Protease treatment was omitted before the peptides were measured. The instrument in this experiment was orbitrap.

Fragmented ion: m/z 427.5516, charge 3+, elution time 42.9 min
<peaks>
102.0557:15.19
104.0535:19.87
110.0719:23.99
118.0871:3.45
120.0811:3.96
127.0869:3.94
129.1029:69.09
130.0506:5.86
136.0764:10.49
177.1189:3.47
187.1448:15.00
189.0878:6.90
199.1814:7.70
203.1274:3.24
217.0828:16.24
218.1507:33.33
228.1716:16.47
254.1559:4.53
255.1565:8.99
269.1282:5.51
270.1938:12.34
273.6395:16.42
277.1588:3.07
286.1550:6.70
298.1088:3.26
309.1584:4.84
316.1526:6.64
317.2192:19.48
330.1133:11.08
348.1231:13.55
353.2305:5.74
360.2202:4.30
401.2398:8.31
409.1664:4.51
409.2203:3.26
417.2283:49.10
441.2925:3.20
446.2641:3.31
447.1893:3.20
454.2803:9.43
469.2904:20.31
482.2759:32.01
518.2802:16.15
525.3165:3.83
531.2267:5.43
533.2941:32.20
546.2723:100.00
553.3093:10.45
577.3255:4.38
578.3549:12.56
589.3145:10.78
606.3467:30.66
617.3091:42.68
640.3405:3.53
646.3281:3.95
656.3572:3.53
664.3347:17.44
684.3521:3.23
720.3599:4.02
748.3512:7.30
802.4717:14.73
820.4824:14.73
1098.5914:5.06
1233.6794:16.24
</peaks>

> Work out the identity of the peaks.
- y_2, 218.1507
- y_3, 317.2192
- y_4, 446.2641
- y_5, 533.2941
- y_6, 664.3347
- b_2, 270.1938
- b_3, 417.2283
- b_4, 546.2723
- b_4++, 273.6395
- b_5, 617.3091
- b_5++, 309.1584
- b_6, 748.3512
- y_6-H2O, 646.3281
- b_2-NH3++, 127.0869
- b_3-CH4SO, 353.2305
- b_4-CH4SO, 482.2759
- b_5-CH4SO, 553.3093
- b_6-CH4SO, 684.3521
- a_4, 518.2802
- a_5, 589.3145
- a_6, 720.3599
- internal-SE-CO, 189.0878
- internal-SE, 217.0828
- internal-VK, 228.1716
- internal-SEV, 316.1526
- internal-M[Oxidation]EA-H2O, 330.1133
- internal-M[Oxidation]EA, 348.1231
- internal-MSEV, 447.1893
- imm. E, 102.0557
- imm. M, 104.0535

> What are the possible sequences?
RLM[Oxidation]EAMSEVKA (99%)